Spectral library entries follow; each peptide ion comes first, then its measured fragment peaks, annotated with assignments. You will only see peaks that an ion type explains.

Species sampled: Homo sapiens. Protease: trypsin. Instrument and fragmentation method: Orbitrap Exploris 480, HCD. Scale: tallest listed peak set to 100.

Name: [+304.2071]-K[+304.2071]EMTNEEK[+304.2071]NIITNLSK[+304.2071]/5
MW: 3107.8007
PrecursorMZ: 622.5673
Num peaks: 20
305.214 40 cleaved tag
369.263 7 b1^2
433.783 21 b2^2
451.320 75 y1
499.303 24 b3^2
538.352 100 y2
540.823 9 b4-H2O^2
549.827 19 b4^2
606.848 29 b5^2
635.030 35 b8^3
651.434 16 y3
671.370 24 b6^2
673.045 59 b9^3
691.394 4 int EEK[+304.2071]
710.740 15 b10^3
735.891 6 b7^2
736.394 6 b7^2 13C
765.481 9 y4
849.499 11 y5-NH3
866.526 17 y5
Reliability: almost certain, 99%

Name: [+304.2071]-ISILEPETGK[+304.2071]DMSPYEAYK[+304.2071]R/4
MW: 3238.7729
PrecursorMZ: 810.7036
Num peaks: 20
136.076 78 imm Y
175.119 88 y1
304.213 12 y2^2
305.215 100 cleaved tag
314.208 8 int SIL
390.303 38 a1
418.299 78 b1
421.266 10 y4^2
505.330 30 b2
600.406 10 b3-H2O
618.414 33 b3
718.724 10 y13^3
724.882 9 y9^2
731.499 34 b4
841.526 10 y4
860.542 31 b5
1190.626 18 y15^2
1230.686 25 y7
1317.714 16 y8
1448.752 19 y9
Reliability: almost certain, 99%

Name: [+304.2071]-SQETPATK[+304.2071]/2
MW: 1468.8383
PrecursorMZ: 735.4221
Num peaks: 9
305.214 21 cleaved tag
392.247 23 b1
451.321 30 y1
520.303 18 b2
552.368 34 y2
621.354 19 a3
649.349 56 b3
720.458 100 y4
750.394 26 b4
Reliability: almost certain, 99%